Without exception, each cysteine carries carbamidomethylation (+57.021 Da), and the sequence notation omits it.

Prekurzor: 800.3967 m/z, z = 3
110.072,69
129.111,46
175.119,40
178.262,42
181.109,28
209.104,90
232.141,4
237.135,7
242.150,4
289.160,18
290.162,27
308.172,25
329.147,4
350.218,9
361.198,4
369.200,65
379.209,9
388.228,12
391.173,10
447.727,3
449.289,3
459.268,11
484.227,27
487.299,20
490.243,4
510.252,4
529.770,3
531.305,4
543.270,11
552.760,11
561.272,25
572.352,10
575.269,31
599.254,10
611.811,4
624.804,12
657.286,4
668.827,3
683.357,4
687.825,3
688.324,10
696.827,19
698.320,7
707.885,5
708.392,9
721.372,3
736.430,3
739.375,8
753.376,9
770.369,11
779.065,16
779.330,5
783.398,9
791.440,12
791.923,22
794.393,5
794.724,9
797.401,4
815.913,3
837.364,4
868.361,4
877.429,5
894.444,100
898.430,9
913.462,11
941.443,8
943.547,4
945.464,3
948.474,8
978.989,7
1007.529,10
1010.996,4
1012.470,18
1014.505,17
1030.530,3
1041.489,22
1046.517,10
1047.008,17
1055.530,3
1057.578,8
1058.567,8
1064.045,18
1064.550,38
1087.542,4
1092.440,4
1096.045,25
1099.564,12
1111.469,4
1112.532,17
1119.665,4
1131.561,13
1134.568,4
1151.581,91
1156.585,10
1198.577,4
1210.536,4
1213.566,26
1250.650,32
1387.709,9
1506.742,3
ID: HAVAMM(+15.99)LQNHVSGLPVVDDHGR
Estimated confidence: very strong, 98%
Mods: oxidation on M6 | Bonds covered: 20 of 21 | Source protein: Hypothetical conserved protein (RHE_PF00490, Q2JYF6) | Species: Rhizobium etli | Measured neutral mass: 2398.168 Da | Stretches of unproven order: P15-V16
What each peak is: y_1 at 175.119 | y_2 at 232.141 | y_3 at 369.200 | y_4 at 484.227 | y_5 at 599.254 | y_6 at 698.320 | y_8 at 894.444 | y_8(2+) at 447.727 | y_9 at 1007.529 | y_10 at 1064.550 | y_11 at 1151.581 | y_12 at 1250.650 | y_13 at 1387.709 | y_17(2+) at 945.464 | y_18(2+) at 1010.996 | y_19(2+) at 1046.517 | y_20(2+) at 1096.045 | y_21(2+) at 1131.561 | b_2 at 209.104 | b_3 at 308.172 | b_4 at 379.209 | b_5 at 510.252 | b_6 at 657.286 | b_6(2+) at 329.147 | b_7 at 770.369 | b_8 at 898.430 | b_9 at 1012.470 | b_10(2+) at 575.269 | b_11(2+) at 624.804 | b_13(2+) at 696.827 | b_14(2+) at 753.376 | y_18-CH4SO(2+) at 978.989 | y_19-CH4SO(2+) at 1014.505 | y_20-CH4SO(2+) at 1064.045 | y_21-CH4SO(2+) at 1099.564 | b_3-H2O at 290.162 | b_4-H2O at 361.198 | b_9-CH4SO at 948.474 | b_13-H2O(2+) at 687.825 | a_2 at 181.109 | p-CH4SO(3+) at 779.065 | p-H2O(3+) at 794.393 | p-NH3(3+) at 794.724 | int(HV) at 237.135 | int(LQ) at 242.150 | immonium H at 110.072

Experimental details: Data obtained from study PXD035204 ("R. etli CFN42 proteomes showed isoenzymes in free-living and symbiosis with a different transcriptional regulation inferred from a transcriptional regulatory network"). The sample was prepared from Rhizobium etli CFN 42. Proteolysis: trypsin. Which instrument and fragmentation? LTQ and HCD.